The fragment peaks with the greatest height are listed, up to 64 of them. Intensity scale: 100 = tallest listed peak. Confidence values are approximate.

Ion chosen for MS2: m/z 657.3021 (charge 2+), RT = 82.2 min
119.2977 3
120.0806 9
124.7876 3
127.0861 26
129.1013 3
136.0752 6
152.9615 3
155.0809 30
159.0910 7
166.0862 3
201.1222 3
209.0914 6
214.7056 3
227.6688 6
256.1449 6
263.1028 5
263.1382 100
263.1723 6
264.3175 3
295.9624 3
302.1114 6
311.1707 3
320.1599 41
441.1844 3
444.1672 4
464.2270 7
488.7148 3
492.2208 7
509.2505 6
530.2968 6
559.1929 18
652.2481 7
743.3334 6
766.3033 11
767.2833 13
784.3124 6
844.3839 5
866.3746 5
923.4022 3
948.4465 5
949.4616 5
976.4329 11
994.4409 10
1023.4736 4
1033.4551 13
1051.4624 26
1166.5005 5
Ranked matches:
* QPPWC[Carbamidomethyl]DPLGPF [high]
Molecular formula: C62H84N14O16S | Mass error: -1.1 ppm | Share of listed intensity explained: 77% | Protein: Proteasome inhibitor PI31 subunit (PSMF1, Q92530) | Position in protein: 181-191 | Protein's organism: Homo sapiens | Observed mass: 1312.590 Da | Termini: one end was not made by the enzyme | Residues the ladder does not order: Q1-W4, C5-D6, P7-L8
Peak labels:
119.2977 3 ?
120.0806 9 immonium F
124.7876 3 ?
127.0861 26 int. GP-CO
129.1013 3 ?
136.0752 6 ?
152.9615 3 ?
155.0809 30 int. GP
159.0910 7 immonium W
166.0862 3 y1
201.1222 3 ?
209.0914 6 b2-NH3
214.7056 3 ?
227.6688 6 ?
256.1449 6 ?
263.1028 5 ?
263.1382 100 y2
263.1723 6 ?
264.3175 3 ?
295.9624 3 ?
302.1114 6 ?
311.1707 3 ?
320.1599 41 y3
441.1844 3 ?
444.1672 4 int. PWC[Carbamidomethyl]
464.2270 7 ?
488.7148 3 ?
492.2208 7 b4-NH3
509.2505 6 b4
530.2968 6 y5
559.1929 18 int. PWC[Carbamidomethyl]D
652.2481 7 b5-NH3
743.3334 6 ?
766.3033 11 b6-H2O
767.2833 13 b6-NH3
784.3124 6 b6
844.3839 5 ?
866.3746 5 ?
923.4022 3 ?
948.4465 5 ?
949.4616 5 ?
976.4329 11 b8-H2O
994.4409 10 b8
1023.4736 4 a9
1033.4551 13 b9-H2O
1051.4624 26 b9
1166.5005 5 ?

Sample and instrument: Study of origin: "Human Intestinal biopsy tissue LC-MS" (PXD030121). In terms of species, the sample is from Homo sapiens. Sample conditions: material: colon biopsy tissue; clinical group: severe ulcerative colitis; treatment: none (no infliximab history). Proteins were cut into peptides with trypsin. MS/MS on Orbitrap Exploris 480, fragmentation by HCD.